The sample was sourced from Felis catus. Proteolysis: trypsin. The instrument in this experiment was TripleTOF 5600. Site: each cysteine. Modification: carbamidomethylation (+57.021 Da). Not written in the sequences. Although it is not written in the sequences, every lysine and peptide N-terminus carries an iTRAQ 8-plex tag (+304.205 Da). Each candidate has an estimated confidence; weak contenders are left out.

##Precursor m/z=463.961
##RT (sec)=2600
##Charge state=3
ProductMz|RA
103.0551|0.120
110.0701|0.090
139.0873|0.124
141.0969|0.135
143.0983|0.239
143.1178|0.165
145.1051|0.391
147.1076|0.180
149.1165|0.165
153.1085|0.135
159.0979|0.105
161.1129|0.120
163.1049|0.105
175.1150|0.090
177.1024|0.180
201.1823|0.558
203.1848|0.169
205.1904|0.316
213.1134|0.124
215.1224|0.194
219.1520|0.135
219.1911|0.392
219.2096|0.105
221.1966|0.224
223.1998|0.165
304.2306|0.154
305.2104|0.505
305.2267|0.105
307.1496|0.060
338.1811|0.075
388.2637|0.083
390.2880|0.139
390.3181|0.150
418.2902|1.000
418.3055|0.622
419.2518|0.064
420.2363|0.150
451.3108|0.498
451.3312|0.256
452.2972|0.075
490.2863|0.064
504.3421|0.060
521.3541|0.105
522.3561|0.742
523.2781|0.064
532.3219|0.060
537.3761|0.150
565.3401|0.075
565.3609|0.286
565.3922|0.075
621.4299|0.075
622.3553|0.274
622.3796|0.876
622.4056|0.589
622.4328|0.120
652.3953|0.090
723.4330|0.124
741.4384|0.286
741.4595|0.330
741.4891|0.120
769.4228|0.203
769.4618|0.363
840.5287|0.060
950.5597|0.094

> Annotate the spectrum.
- intact tag, 305.2104
- b1+, 418.2902
- y1+, 451.3108
- y2-H2O+, 504.3421
- y2+, 522.3561
- a2+, 537.3761
- b2+, 565.3609
- y3+, 621.4299
- b3+, 622.3796
- a4+, 741.4595
- b4+, 769.4618

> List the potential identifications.
* IFGFVAK - high